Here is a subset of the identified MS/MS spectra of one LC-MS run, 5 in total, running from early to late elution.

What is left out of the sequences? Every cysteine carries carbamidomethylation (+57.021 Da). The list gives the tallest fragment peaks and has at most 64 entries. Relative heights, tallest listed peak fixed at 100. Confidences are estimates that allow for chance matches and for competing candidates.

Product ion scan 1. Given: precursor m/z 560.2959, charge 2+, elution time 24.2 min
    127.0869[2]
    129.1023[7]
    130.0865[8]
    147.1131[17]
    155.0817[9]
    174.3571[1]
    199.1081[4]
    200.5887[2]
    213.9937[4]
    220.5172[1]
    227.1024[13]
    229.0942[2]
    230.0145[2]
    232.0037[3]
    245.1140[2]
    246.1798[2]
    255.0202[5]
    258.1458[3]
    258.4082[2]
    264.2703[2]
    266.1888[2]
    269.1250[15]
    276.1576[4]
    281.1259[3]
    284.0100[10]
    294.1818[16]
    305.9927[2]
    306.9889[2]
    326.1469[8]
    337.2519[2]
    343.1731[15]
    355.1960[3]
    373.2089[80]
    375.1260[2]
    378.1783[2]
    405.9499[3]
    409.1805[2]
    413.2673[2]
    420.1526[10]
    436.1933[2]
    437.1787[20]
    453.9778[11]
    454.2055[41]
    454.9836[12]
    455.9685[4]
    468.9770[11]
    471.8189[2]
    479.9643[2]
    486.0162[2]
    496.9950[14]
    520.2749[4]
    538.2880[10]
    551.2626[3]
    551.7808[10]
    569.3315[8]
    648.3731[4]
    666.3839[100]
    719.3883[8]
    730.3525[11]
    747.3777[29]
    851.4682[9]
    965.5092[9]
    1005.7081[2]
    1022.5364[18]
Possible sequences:
  PGNGQPPVPEK	99%
Cleavages seen: 9 of 10 | Residues the ladder does not order: P7-V8
What each peak is: 127.0869 = a2, 129.1023 = y1-H2O, 130.0865 = y1-NH3, 147.1131 = y1, 155.0817 = b2, 199.1081 = PE-CO internal, 227.1024 = PE internal, 229.0942 = GNG internal, 258.1458 = y2-H2O, 269.1250 = b3, 276.1576 = y2, 294.1818 = PPV internal, 326.1469 = b4, 355.1960 = y3-H2O, 373.2089 = y3, 436.1933 = b5-H2O, 437.1787 = b5-NH3, 454.2055 = b5, 520.2749 = PPVPE internal, 551.2626 = b6, 551.7808 = precursor-NH3(2+), 569.3315 = y5, 648.3731 = y6-H2O, 666.3839 = y6, 719.3883 = a8, 730.3525 = b8-NH3, 747.3777 = b8, 851.4682 = y8, 965.5092 = y9, 1022.5364 = y10

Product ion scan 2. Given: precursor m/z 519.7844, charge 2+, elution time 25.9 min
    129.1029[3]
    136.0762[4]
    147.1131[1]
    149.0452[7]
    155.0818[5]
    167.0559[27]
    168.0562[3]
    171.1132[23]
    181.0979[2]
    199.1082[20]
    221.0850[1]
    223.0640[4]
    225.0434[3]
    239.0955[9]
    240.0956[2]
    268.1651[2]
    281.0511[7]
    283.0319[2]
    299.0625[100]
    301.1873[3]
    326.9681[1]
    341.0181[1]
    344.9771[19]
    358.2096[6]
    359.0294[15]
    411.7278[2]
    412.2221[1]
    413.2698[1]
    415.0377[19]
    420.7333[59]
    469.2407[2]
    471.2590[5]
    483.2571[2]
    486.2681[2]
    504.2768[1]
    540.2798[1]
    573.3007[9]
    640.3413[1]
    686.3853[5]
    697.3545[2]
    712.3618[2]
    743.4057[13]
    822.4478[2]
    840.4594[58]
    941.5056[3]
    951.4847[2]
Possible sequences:
  PTPGLSQGPGK	99%
Cleavages seen: 9 of 10 | Residues the ladder does not order: P9-G10
What each peak is: 129.1029 = y1-H2O, 147.1131 = y1, 155.0818 = PG internal, 171.1132 = a2, 181.0979 = b2-H2O, 199.1082 = b2, 268.1651 = a3, 301.1873 = y3, 358.2096 = y4, 411.7278 = y9-H2O(2+), 412.2221 = y9-NH3(2+), 420.7333 = y9(2+), 469.2407 = y5-NH3, 471.2590 = y10(2+), 483.2571 = PGLSQ internal, 486.2681 = y5, 540.2798 = PGLSQG internal, 573.3007 = y6, 686.3853 = y7, 743.4057 = y8, 822.4478 = y9-H2O, 840.4594 = y9, 941.5056 = y10

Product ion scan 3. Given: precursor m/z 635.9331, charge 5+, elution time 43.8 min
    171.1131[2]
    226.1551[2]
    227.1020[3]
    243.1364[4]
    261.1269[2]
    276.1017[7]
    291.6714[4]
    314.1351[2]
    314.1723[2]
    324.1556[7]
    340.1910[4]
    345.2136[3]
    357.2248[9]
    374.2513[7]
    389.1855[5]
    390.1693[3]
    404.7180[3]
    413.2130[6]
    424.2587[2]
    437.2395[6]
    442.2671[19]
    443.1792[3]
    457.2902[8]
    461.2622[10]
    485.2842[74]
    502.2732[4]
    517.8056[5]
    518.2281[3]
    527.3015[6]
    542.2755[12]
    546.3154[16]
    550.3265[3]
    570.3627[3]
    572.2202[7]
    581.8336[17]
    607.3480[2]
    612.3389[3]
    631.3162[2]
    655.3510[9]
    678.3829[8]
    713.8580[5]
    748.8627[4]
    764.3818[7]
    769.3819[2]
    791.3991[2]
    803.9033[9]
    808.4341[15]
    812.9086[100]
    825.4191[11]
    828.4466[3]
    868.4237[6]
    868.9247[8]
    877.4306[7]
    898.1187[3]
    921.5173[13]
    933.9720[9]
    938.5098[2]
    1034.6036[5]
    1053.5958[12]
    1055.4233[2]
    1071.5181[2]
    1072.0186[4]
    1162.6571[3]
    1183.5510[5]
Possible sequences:
  RSLQPPELIGAM(ox)LEPTDEEPKEEKPPTK	99%
Cleavages seen: 18 of 27 | Residues the ladder does not order: R1-L3, P6-E7, D17-E19, P20-K21, P26-K28
What each peak is: 171.1131 = IG internal, 226.1551 = PK internal, 227.1020 = PE internal, 243.1364 = EL internal, 261.1269 = M(ox)L internal, 276.1017 = GAM(ox) internal, 291.6714 = b5(2+), 314.1351 = PTD internal, 324.1556 = PPE internal, 345.2136 = y3, 357.2248 = b3, 389.1855 = IGAM(ox) internal, 390.1693 = M(ox)LE internal, 404.7180 = b7(2+), 424.2587 = y4-H2O, 437.2395 = PPEL internal, 442.2671 = y4, 443.1792 = EPTD internal, 457.2902 = a4, 461.2622 = b8(2+), 485.2842 = b4, 517.8056 = b9(2+), 527.3015 = y9(2+), 542.2755 = y14(3+), 546.3154 = b10(2+), 550.3265 = PPELI internal, 570.3627 = y5, 572.2202 = PTDEE internal, 581.8336 = b11(2+), 607.3480 = PPELIG internal, 612.3389 = PKEEK internal, 655.3510 = b12(2+), 713.8580 = y12(2+), 764.3818 = y13(2+), 791.3991 = b7-NH3, 803.9033 = y14-H2O(2+), 808.4341 = b7, 812.9086 = y14(2+), 828.4466 = y7, 868.4237 = y15-H2O(2+), 868.9247 = y15-NH3(2+), 877.4306 = y15(2+), 921.5173 = b8, 933.9720 = y16(2+), 1034.6036 = b9, 1053.5958 = y9, 1071.5181 = y19(2+), 1072.0186 = y19(2+) 13C, 1162.6571 = b11

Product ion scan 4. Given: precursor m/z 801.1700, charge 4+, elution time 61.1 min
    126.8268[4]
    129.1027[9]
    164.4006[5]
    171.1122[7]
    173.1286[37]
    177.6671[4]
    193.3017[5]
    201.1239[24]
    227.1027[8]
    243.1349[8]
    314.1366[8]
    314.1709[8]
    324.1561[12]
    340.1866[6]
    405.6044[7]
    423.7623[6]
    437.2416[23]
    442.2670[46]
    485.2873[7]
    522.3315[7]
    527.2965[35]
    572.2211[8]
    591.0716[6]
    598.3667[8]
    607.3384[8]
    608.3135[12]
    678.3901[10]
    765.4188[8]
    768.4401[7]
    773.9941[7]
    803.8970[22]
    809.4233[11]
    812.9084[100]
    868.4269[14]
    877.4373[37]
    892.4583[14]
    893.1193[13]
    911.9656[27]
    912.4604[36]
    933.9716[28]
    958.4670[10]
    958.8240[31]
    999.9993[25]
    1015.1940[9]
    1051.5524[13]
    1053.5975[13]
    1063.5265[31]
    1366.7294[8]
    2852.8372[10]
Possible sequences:
  (ac)-RSLQPPELIGAMLEPTDEEPKEEKPPTK	90%
Cleavages seen: 7 of 27 | Residues the ladder does not order: R1-Q4, P5-I9, G10-M12, P15-E19, P20-K24, P25-K28
What each peak is: 129.1027 = y1-H2O, 171.1122 = IG internal, 173.1286 = SL-CO internal, 201.1239 = SL internal, 227.1027 = PE internal, 243.1349 = EL internal, 314.1366 = PTD internal, 324.1561 = PPE internal, 340.1866 = PEL internal, 437.2416 = PPEL internal, 442.2670 = y4, 527.2965 = b4, 572.2211 = PTDEE internal, 803.8970 = y14-H2O(2+), 812.9084 = y14(2+), 868.4269 = y15-H2O(2+), 877.4373 = y15(2+), 892.4583 = y24(3+), 933.9716 = y16(2+), 1053.5975 = y9, 1063.5265 = y19(2+)

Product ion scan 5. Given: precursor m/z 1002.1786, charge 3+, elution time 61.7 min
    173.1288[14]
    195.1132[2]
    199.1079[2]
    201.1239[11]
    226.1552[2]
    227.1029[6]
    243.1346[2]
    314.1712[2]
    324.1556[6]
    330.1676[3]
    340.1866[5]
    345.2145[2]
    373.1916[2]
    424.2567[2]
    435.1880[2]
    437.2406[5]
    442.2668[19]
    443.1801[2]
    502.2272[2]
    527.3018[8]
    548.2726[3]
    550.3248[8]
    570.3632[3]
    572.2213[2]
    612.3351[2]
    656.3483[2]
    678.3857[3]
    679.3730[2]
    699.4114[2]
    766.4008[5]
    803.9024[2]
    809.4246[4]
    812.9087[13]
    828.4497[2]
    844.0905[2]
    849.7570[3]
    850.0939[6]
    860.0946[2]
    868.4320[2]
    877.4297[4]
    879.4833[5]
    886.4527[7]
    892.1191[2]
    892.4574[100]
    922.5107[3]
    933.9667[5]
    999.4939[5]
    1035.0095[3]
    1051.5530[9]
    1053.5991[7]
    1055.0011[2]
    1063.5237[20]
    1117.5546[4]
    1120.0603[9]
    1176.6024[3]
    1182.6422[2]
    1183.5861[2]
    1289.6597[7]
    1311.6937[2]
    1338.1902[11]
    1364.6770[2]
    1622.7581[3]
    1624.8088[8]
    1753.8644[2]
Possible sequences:
  SLQ(deam)PPELIGAMLEPTDEEPKEEKPPTK	99%
Cleavages seen: 19 of 26 | Residues the ladder does not order: S1-L2, P5-E6, P14-D16, P19-K20, P25-K27
What each peak is: 173.1288 = a2, 195.1132 = PP internal, 199.1079 = PT internal, 201.1239 = b2, 226.1552 = PK internal, 227.1029 = Q(deam)P internal, 243.1346 = LQ(deam) internal, 324.1556 = Q(deam)PP internal, 330.1676 = b3, 340.1866 = LQ(deam)P internal, 345.2145 = y3, 373.1916 = IGAM internal, 424.2567 = y4-H2O, 437.2406 = LQ(deam)PP internal, 442.2668 = y4, 443.1801 = EPTD internal, 527.3018 = y9(2+), 550.3248 = PPELI internal, 570.3632 = y5, 572.2213 = PTDEE internal, 612.3351 = PKEEK internal, 656.3483 = y11(2+), 699.4114 = y6, 766.4008 = b7, 803.9024 = y14-H2O(2+), 812.9087 = y14(2+), 828.4497 = y7, 868.4320 = y15-H2O(2+), 877.4297 = y15(2+), 879.4833 = b8, 892.4574 = y24(3+), 933.9667 = y16(2+), 999.4939 = y17(2+), 1035.0095 = y18(2+), 1053.5991 = y9, 1055.0011 = y19-NH3(2+), 1063.5237 = y19(2+), 1120.0603 = y20(2+), 1176.6024 = y21(2+), 1182.6422 = y10, 1289.6597 = y23(2+), 1311.6937 = y11, 1338.1902 = y24(2+), 1624.8088 = y14, 1753.8644 = y15

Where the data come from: The sample is from Homo sapiens. The protease here was trypsin. Fragmentation technique: HCD.